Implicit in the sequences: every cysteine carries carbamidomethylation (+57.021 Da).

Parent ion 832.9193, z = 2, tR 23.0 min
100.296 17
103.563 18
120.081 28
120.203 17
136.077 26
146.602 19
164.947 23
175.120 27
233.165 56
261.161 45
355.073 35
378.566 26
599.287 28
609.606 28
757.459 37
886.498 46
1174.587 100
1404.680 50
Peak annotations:
| m/z | ion |
|---|---|
| 175.120 | y_1+ +R |
| 757.459 | y_6+ |
| 886.498 | y_7+ +E |
| 1174.587 | y_9+ +CQ |
| 1404.680 | y_11+ +TE |
| 261.161 | b_2+ +LF |
| 233.165 | a_2+ |
| 120.081 | immonium F |
Rank 1: LFTECQEQLDILR
Chance of being right: 0.90
PTMs: only the fixed ones | Chemical formula: C72H117N19O24S | Monoisotopic mass: 1663.8240 Da | Mass error: +0.1 ppm | Intensity explained: 62% | Neutral mass: 1663.824 Da | Residues whose order the peaks leave open: L1-F2, T3-E4, C5-Q6, Q8-L12

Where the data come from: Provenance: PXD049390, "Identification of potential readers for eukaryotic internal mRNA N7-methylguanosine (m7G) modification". Species sampled: Homo sapiens. Peptides were generated by digestion with trypsin. The data come from Orbitrap Fusion Lumos.